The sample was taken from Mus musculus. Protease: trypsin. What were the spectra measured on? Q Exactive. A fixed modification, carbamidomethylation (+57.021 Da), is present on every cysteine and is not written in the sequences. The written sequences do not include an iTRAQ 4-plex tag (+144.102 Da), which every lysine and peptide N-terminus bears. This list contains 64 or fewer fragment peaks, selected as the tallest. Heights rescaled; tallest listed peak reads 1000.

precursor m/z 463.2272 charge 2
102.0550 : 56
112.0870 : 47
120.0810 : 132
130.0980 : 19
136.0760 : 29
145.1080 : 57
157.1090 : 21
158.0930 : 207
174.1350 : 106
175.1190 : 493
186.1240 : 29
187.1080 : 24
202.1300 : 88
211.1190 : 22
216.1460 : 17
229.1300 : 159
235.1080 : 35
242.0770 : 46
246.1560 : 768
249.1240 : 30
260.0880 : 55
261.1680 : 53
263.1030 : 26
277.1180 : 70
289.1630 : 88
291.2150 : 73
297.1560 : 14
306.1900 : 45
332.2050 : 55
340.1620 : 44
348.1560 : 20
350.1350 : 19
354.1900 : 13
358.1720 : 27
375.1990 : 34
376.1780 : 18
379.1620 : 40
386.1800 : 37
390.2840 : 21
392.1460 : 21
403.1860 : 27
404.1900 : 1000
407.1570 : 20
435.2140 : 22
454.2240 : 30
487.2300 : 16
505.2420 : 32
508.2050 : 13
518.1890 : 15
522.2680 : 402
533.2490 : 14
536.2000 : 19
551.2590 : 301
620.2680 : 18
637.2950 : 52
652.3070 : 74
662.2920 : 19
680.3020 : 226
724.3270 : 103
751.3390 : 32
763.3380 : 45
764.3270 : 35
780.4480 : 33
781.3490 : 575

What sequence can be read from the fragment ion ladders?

Converting the precursor at m/z 463.2272 (2+) to neutral mass gives 924.440 Da.

The y series is read from the C-terminus and starts from water plus a proton (19.018):
y1 175.1190: +156.1012 = R
y2 246.1560: +71.0370 = A
y3 375.1990: +129.0430 = E
y4 522.2680: +147.0690 = F
y5 637.2950: +115.0270 = D
y6 724.3270: +87.0320 = S
Interval from the last y ion to the full peptide (MH+): 201.12 = G with the terminal +144.10

Start at 1.007 (a proton) and follow the b series from the N-terminus:
b1 202.1300: +201.1227 = G with the terminal +144.10
b2 289.1630: +87.0330 = S
b3 404.1900: +115.0270 = D
b4 551.2590: +147.0690 = F
b5 680.3020: +129.0430 = E
b6 751.3390: +71.0370 = A
The whole peptide (MH+ - H2O) lies 156.10 above the last b ion, matching R

Sequence matched: GSDFEAR (theoretical mass 924.442 Da).

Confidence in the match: 0.99
Assigned peaks:
ion	m/z
imm E	102.0550
imm R-NH3	112.0870
imm F	120.0810
tag ion	145.1080
y1-H2O	157.1090
y1-NH3	158.0930
a1	174.1350
y1	175.1190
b1	202.1300
y2-NH3	229.1300
internal-DF-CO	235.1080
y2	246.1560
internal-FE-CO	249.1240
a2	261.1680
internal-DF	263.1030
internal-FE	277.1180
b2	289.1630
internal-FEA	348.1560
internal-SDF	350.1350
y3-NH3	358.1720
y3	375.1990
b3-H2O	386.1800
internal-DFE	392.1460
b3	404.1900
parent-H2O 2+	454.2240
y4-NH3	505.2420
y4	522.2680
b4-H2O	533.2490
b4	551.2590
y5-NH3	620.2680
y5	637.2950
a5	652.3070
b5-H2O	662.2920
b5	680.3020
y6	724.3270
b6	751.3390